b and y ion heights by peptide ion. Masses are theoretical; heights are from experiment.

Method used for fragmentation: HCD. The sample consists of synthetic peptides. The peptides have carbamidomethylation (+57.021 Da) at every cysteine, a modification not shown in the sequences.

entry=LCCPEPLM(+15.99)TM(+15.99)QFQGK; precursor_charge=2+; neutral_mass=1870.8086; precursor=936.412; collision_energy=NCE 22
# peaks
799.854 (100) y_13 2+
1438.671 (58) y_12
1212.575 (54) y_10
434.153 (44) b_3
719.839 (29) y_12 2+
660.248 (29) b_5
274.122 (14) b_2
879.870 (13) y_14 2+
1598.701 (11) y_13
855.403 (8) y_7
204.134 (8) y_2
1002.438 (6) y_8
332.193 (6) y_3
870.385 (6) b_7
1668.689 (5) b_13
1017.420 (5) b_8
479.261 (4) y_4
607.320 (4) y_5
606.791 (4) y_10 2+
1540.630 (4) b_12
754.355 (3) y_6
1393.562 (2) b_11
1341.618 (2) y_11
1265.503 (2) b_10
1115.522 (2) y_9
1118.468 (1) b_9
671.312 (1) y_11 2+
531.205 (1) b_4
147.113 (1) y_1
1725.710 (1) b_14
757.301 (1) b_6

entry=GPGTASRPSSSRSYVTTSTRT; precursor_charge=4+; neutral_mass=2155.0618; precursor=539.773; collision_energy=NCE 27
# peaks
668.003 (100) y_19 3+
615.313 (25) y_17 3+
648.996 (13) y_18 3+
531.266 (10) b_16 3+
155.081 (8) b_2
591.634 (6) y_16 3+
120.066 (3) y_1
212.103 (3) b_3
765.381 (2) y_14 2+
666.342 (2) y_6
313.151 (2) b_4
565.294 (2) y_5
700.354 (2) y_20 3+
464.246 (1) y_4
716.855 (1) y_13 2+
696.337 (1) b_14 2+
745.871 (1) b_15 2+
562.624 (1) y_15 3+
508.256 (1) y_9 2+
586.307 (1) y_10 2+
384.188 (1) b_5

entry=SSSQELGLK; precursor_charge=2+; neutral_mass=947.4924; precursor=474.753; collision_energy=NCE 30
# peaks
774.436 (100) y_7
175.071 (43) b_2
559.345 (41) y_5
317.218 (29) y_3
430.302 (25) y_4
687.404 (25) y_6
147.113 (19) y_1
861.468 (13) y_8
387.721 (10) y_7 2+
260.197 (6) y_2
344.205 (4) y_6 2+
431.237 (3) y_8 2+
519.205 (2) b_5
262.103 (1) b_3